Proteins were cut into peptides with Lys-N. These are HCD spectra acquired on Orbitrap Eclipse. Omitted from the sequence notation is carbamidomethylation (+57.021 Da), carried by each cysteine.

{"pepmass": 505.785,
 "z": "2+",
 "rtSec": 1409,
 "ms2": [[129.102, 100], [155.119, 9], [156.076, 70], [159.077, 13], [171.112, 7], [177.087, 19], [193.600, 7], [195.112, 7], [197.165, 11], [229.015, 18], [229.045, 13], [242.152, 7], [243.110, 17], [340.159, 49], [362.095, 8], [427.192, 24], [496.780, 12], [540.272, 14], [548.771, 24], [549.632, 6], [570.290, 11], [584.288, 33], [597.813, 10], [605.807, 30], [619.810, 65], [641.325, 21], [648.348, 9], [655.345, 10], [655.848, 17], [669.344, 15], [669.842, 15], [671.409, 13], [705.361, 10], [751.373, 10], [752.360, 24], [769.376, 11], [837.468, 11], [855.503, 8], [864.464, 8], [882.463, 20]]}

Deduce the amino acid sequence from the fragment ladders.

Charge 2+ and m/z 505.785 put the neutral mass of the precursor at 1009.555 Da.

y-ion series, C-terminus onward, starting at 19.018 (water plus a proton):
y1 156.076: +137.058 = H
y2 243.110: +87.034 = S
y3 340.159: +97.049 = P
y4 427.192: +87.033 = S
y5 540.272: +113.080 = L/I
y6 641.325: +101.053 = T
y7 769.376: +128.051 = Q
y8 882.463: +113.087 = L/I
Final y -> MH+: 128.10 = K

Here is the b series, read from the N-terminus and starting from a proton (1.007):
b(n) 671.409: +670.402 = residues left unassigned
b(n) 855.503: +184.094 = a mass that would fit P + S
Mass difference, last b ion to MH+ minus H2O: 137.05 = H

This spectrum was matched to KLQTLSPSH, which has a computed mass of 1009.556 Da. Note that the steps do not separate L from I.

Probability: 0.99
Labelled peaks:
156.076  y1
243.110  y2
340.159  y3
427.192  y4
496.780  parent-H2O 2+
540.272  y5
641.325  y6
671.409  b6
751.373  y7-H2O
752.360  y7-NH3
769.376  y7
837.468  b8-H2O
855.503  b8
864.464  y8-H2O
882.463  y8